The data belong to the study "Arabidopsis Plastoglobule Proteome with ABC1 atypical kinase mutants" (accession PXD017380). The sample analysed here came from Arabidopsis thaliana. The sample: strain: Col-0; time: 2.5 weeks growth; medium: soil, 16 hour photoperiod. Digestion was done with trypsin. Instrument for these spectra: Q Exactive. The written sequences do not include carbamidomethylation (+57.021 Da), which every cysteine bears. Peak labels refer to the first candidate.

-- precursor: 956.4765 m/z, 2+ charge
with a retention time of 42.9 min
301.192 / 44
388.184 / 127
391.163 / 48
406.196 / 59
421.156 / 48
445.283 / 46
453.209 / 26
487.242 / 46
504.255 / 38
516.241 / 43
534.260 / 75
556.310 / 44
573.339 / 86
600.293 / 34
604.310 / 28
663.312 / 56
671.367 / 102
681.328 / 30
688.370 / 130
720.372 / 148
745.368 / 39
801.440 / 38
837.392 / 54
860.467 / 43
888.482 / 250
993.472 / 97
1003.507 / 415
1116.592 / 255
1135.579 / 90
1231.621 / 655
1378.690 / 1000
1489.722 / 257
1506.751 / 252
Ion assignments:
388.184	b3-H2O
391.163	internal-QFD
406.196	b3
445.283	y4
516.241	b4-H2O
534.260	b4
556.310	y5-NH3
573.339	y5
663.312	b5-H2O
681.328	b5
688.370	y6
745.368	y13-NH3^2+
801.440	y7
888.482	y8
1003.507	y9
1116.592	y10
1231.621	y11
1378.690	y12
1489.722	y13-NH3
1506.751	y13
Candidate sequences:
#1 EYLQFDLDSLDQNLAK (prob. 50%)
#2 EYLQFDIDSLDQNLAK (prob. 50%)
Neutral mass: 1910.938 Da